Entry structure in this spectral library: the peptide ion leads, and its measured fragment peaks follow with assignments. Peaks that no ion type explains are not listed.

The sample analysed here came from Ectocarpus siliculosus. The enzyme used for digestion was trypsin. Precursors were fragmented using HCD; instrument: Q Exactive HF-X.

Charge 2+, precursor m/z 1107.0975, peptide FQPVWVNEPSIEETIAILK
159.092 (218) <imm(W)>
169.134 (288) <internal PV-CO>
197.129 (307) <internal PV>
258.161 (95) <internal VW-CO>
259.109 (134) <b2-NH3>
260.197 (134) <y2>
276.134 (688) <b2>
286.155 (126) <internal VW>
373.185 (114) <b3>
383.208 (549) <internal PVW>
444.319 (129) <y4>
472.257 (186) <b4>
482.276 (264) <internal PVWV>
529.246 (93) <internal WVNE>
596.323 (85) <internal PVWVN>
658.332 (168) <b5>
725.361 (320) <internal PVWVNE>
757.402 (111) <b6>
916.542 (104) <y8>
969.537 (208) <y17^2>
1213.705 (999) <y11>
1342.751 (197) <y12>
1456.792 (652) <y13>
1555.864 (385) <y14>
1741.948 (324) <y15>
1938.070 (169) <y17>
Probability correct: 0.99